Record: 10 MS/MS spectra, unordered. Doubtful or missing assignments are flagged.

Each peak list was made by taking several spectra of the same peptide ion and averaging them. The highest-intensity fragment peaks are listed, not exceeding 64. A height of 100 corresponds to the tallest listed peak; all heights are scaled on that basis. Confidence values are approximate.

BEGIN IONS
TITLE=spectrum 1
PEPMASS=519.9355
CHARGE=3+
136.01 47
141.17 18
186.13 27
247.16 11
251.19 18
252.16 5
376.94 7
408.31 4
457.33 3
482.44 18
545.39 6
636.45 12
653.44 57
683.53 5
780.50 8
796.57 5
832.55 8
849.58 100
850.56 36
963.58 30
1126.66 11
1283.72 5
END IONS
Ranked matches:
- NAVFYNPVQVHNR | firm, 99%
Bond coverage: 6 of 12
Order not fixed by the main ion series: N1-A2, V3-F4, Q9-R13
Fragment assignments: 136.01 Y immonium; 186.13 b2; 376.94 y6^2+; 408.31 y3-18; 482.44 y8^2+; 636.45 y5-17; 653.44 y5; 683.53 b12-18^2+; 832.55 y7-17; 849.58 y7; 850.56 y7 isotope; 963.58 y8; 1126.66 y9

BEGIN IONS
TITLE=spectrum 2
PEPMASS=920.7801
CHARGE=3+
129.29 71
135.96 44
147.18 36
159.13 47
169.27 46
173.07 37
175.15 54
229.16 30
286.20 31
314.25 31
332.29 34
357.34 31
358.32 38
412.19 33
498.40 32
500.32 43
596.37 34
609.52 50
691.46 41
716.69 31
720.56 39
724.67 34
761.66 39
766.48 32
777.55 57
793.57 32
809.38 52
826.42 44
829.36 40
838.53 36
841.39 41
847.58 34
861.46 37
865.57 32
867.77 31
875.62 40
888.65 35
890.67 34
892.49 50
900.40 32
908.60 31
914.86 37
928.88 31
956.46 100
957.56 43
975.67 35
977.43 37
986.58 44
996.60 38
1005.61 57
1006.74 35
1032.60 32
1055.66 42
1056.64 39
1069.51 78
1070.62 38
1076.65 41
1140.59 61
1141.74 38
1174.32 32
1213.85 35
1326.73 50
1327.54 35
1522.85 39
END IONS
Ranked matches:
- NNEAALAAAVANQPVSVAIN(+0.98)GEDM(+15.99)AFR | good, 90%
Bond coverage: 12 of 26
Order not fixed by the main ion series: L6-A11, N12-Q13, P14-V15, G21-F26
Fragment assignments: 175.15 y1; 229.16 b2; 358.32 b3; 500.32 b5; 761.66 b16^2+; 841.39 y7; 914.86 p-18^3+; 956.46 y8; 957.56 y8 isotope; 996.60 b11; 1069.51 y9; 1070.62 y9 isotope; 1140.59 y10; 1141.74 y10 isotope; 1326.73 y12; 1327.54 y12 isotope; 1522.85 y14

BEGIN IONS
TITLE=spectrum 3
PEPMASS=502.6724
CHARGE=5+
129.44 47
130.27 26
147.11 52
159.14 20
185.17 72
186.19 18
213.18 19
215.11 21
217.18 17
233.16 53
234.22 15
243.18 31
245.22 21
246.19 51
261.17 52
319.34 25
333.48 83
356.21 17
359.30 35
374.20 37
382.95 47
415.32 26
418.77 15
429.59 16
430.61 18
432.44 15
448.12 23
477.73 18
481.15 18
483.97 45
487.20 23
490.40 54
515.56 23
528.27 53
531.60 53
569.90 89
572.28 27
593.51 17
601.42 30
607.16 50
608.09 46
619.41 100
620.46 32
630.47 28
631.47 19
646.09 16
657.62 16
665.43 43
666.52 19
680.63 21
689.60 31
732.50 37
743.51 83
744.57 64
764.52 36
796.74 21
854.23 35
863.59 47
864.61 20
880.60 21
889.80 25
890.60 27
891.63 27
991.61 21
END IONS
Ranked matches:
- REELHVVKPTTSVDDALEMLVK | firm, 99%
Bond coverage: 15 of 21
Order not fixed by the main ion series: R1-E3, K8-T11, V13-D14
Fragment assignments: 147.11 y1; 246.19 y2; 333.48 b5^2+; 359.30 y3; 382.95 b6^2+; 415.32 b3; 432.44 b7^2+; 490.40 y4; 528.27 b4; 531.60 b14^3+; 569.90 b15^3+; 601.42 y5-18 or y11-18^2+; 619.41 y5; 620.46 y5 isotope; 646.09 b11^2+; 665.43 b5; 666.52 b5 isotope; 680.63 b12-18^2+; 689.60 b12^2+; 732.50 y6; 764.52 b6; 796.74 b14^2+; 854.23 b15^2+; 863.59 b7; 864.61 b7 isotope; 880.60 b16-18^2+; 889.80 b16^2+; 991.61 b8 or y18^2+

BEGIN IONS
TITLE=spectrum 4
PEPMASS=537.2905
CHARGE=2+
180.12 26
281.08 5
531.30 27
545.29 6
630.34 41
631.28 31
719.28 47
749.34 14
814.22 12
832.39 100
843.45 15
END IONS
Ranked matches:
- QILAPNFDR | good, 90%
Bond coverage: 2 of 8
Order not fixed by the main ion series: Q1-I2, A4-R9
Fragment assignments: 719.28 y6; 832.39 y7

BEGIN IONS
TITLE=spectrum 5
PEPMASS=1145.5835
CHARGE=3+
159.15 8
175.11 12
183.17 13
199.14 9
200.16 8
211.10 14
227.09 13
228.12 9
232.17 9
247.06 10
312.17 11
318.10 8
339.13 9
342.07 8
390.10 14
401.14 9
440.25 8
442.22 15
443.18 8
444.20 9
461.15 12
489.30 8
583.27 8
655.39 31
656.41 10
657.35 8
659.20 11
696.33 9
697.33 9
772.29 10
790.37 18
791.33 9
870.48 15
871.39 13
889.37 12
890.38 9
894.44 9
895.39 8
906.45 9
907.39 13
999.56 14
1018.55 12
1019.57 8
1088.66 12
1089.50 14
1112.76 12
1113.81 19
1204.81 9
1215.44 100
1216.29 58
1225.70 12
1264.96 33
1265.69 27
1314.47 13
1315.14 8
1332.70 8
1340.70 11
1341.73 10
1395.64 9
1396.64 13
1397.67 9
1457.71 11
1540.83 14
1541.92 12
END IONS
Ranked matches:
- MDATSSSQVVPEYASELVSLDLLESKPLNGVR | good, 90%
Bond coverage: 14 of 31
From protein: Glutamyl-tRNA(Gln) amidotransferase subunit A, chloroplastic/mitochondrial (GATA, B6U151)
Taxon: Zea mays
Order not fixed by the main ion series: M1-D2, T4-Q8, P11-Y13, A14-V18, S19-L20, S25-K26, P27-V31
Fragment assignments: 175.11 y1; 247.06 b2; 318.10 b3; 401.14 b4-18; 489.30 b5-17; 655.39 y6; 656.41 y6 isotope; 790.37 b8-18; 870.48 y8; 889.37 b9-18 or b17-18^2+; 907.39 b9; 999.56 y9; 1112.76 y10; 1215.44 y22^2+; 1225.70 y11; 1264.96 y23^2+; 1314.47 y24^2+; 1340.70 y12; 1341.73 y12 isotope; 1395.64 b13; 1540.83 y14; 1541.92 y14 isotope

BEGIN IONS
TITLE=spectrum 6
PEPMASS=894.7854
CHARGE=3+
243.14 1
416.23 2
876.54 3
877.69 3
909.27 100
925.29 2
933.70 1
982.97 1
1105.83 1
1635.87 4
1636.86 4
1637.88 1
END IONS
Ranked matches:
- MQNVVEVEPGRPAADGRPSVGPTYR | tentative, 60%
Fragment assignments: 876.54 y8; 877.69 y17^2+

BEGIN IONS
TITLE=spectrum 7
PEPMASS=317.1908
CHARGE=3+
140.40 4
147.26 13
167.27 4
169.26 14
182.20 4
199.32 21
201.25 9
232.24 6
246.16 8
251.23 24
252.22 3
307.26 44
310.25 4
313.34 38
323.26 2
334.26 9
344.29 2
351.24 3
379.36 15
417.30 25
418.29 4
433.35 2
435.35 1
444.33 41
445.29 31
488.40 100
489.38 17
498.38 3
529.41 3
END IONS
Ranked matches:
- QPVHLLSR | good, 90%
Bond coverage: 2 of 7
Order not fixed by the main ion series: Q1-V3, L5-R8
Fragment assignments: 307.26 b3-18; 313.34 y5^2+; 379.36 b7-18^2+; 488.40 y4; 489.38 y4 isotope

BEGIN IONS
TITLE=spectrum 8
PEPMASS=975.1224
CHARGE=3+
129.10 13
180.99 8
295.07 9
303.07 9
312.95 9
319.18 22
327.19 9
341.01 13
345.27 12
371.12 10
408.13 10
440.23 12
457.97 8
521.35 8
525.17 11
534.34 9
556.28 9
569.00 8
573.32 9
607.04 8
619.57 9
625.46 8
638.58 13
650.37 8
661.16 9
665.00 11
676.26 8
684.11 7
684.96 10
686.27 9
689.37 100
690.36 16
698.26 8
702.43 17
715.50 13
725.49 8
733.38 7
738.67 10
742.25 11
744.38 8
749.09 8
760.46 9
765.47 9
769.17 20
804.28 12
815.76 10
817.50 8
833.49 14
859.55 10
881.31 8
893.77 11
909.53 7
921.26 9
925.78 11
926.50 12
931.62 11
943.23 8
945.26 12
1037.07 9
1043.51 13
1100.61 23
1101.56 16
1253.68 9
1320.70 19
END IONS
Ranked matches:
- M(+15.99)FTGPSTIPNEVGQQGYGPSGIPGTDGSR | good, 90%
Bond coverage: 11 of 28
Order not fixed by the main ion series: M1-F2, T3-I8, P9-N10, E11-V12, G13-Q14, G16-Y17, P19-S20, G21-I22, P23-D26, G27-R29
Fragment assignments: 295.07 b2; 319.18 y3; 345.27 y7^2+; 661.16 y14^2+; 689.37 y7; 690.36 y7 isotope; 738.67 b14^2+; 817.50 y17^2+; 833.49 b8-18; 859.55 y9; 931.62 y19^2+; 1037.07 y21^2+; 1043.51 y11; 1100.61 y12; 1101.56 y12 isotope; 1320.70 y14

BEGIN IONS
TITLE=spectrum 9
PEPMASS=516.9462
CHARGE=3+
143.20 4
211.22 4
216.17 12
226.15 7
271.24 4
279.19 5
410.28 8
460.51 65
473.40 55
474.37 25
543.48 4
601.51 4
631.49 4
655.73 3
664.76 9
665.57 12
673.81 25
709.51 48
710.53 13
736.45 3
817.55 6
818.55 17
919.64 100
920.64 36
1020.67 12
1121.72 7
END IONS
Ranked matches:
- NAQNTTPLHVALNR | good, 90%
Bond coverage: 5 of 13
Order not fixed by the main ion series: N1-N4, P7-L8, H9-V10, A11-R14
Fragment assignments: 271.24 y2-18; 410.28 b4-18; 460.51 y8^2+; 473.40 y4; 673.81 y12-18^2+ or y12-17^2+; 709.51 y6; 710.53 y6 isotope; 919.64 y8; 920.64 y8 isotope; 1020.67 y9; 1121.72 y10

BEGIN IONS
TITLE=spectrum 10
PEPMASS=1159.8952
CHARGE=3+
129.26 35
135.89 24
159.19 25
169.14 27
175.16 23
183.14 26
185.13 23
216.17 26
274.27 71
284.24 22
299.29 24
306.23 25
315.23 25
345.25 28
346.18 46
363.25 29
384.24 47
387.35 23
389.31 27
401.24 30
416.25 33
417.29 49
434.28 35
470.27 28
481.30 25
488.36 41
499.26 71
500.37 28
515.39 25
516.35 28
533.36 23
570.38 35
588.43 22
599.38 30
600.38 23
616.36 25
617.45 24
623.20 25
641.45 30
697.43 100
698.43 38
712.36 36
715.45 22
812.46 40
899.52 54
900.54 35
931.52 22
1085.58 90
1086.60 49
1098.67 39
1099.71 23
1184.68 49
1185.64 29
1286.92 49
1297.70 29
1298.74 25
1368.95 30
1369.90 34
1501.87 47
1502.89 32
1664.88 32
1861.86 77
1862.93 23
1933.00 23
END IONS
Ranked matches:
- QSFAVTVTAPSAQ(+0.98)DAAAPVYGFLVWSDGGGHDVR | good, 90%
Bond coverage: 16 of 33
Order not fixed by the main ion series: Q1-S2, T6-A9, P10-V19, G21-F22, G28-H31
Fragment assignments: 159.19 W immonium; 175.16 y1; 216.17 b2; 274.27 y2; 345.25 b3-18; 363.25 b3; 389.31 y3; 416.25 b4-18; 417.29 b4-17; 434.28 b4; 515.39 b5-18; 516.35 b5-17; 533.36 b5; 616.36 b6-18; 697.43 y7; 698.43 y7 isotope; 715.45 b7-18; 812.46 y8; 899.52 y9; 900.54 y9 isotope; 1085.58 y10; 1086.60 y10 isotope; 1184.68 y11; 1185.64 y11 isotope; 1286.92 y25^2+; 1297.70 y12; 1298.74 y12 isotope; 1501.87 y14; 1502.89 y14 isotope; 1664.88 y15

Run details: Species sampled: Zea mays. Frag. method: HCD. The fragment scans are low resolution (about ±0.5 m/z).